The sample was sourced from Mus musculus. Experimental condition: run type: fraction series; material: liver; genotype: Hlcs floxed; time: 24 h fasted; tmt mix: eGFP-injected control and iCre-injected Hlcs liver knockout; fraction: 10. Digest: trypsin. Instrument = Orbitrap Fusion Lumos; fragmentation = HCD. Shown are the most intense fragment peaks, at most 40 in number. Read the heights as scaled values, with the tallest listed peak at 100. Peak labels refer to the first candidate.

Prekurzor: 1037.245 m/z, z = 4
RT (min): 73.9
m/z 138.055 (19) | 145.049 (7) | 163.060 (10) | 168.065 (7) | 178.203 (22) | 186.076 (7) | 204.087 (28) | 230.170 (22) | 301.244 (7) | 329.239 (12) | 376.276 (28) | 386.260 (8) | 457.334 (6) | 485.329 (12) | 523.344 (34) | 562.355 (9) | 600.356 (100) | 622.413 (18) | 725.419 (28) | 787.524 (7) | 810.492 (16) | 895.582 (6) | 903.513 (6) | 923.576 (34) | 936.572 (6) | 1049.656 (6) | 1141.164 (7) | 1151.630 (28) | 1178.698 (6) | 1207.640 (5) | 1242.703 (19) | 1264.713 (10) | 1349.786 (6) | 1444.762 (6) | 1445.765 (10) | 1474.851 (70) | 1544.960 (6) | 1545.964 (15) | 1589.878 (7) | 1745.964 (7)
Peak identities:
376.28 → y1 +K(tmt)
523.34 → y2 +F
622.41 → y3 +V
936.57 → y6 +NSL
1178.70 → y8 +LE
903.51 → b6
138.06 → ox HexNAc fragment
168.07 → ox HexNAc-2H2O
186.08 → ox HexNAc-H2O
204.09 → ox HexNAc
1141.16 → Y0(2+)
1242.70 → Y1(2+)
230.17 → cleaved tag
Proposed peptide: (tmt)-AFVEN(HexNAc2Hex9)ITVLENSLVFK(tmt), 90%
Mods: a TMT 6/10/11-plex tag on the N-terminus, an N-glycan of composition HexNAc2Hex9 on N5 and a TMT 6/10/11-plex tag on K16; Molecular formula: C171[13C]8H291N23[15N]2O84; Calculated mass: 4144.9477 Da; Precursor neutral mass: 4144.951 Da